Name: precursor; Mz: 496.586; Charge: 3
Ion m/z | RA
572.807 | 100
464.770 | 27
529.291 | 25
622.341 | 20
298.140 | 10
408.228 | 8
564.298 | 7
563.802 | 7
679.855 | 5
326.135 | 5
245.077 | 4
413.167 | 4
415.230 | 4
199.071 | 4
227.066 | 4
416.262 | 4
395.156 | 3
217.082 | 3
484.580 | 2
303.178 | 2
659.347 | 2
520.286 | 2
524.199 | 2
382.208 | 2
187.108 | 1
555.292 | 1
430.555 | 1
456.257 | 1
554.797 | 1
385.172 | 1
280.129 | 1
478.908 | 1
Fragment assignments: y2 +QR 303.178, y3 +L 416.262, y5 +NE 659.347, y6^2 +R 408.228, y7^2 +L 464.770, y8^2 +E 529.291, y9^2 +S 572.807, y9^3 382.208, y10^2 +V 622.341, y10^3 415.230, y11^2 +D 679.855, b2 +ED 245.077, y7-NH3^2 456.257, y8-H2O^2 520.286, y9-H2O^2 563.802, y9-NH3^2 564.298, b2-H2O 227.066, b3-H2O 326.135, b4-H2O 413.167, a2 217.082, int VS 187.108
Leading candidate: EDVSELRNELQR, probability 0.99
Modifications: none
Formula: C60H102N20O24
Calculated mass: 1486.7376 Da
Explained intensity: 89%
Neutral mass: 1486.736 Da

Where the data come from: Sample conditions: run type: standard. Precursor fragmentation: HCD. The sample consists of synthetic peptides.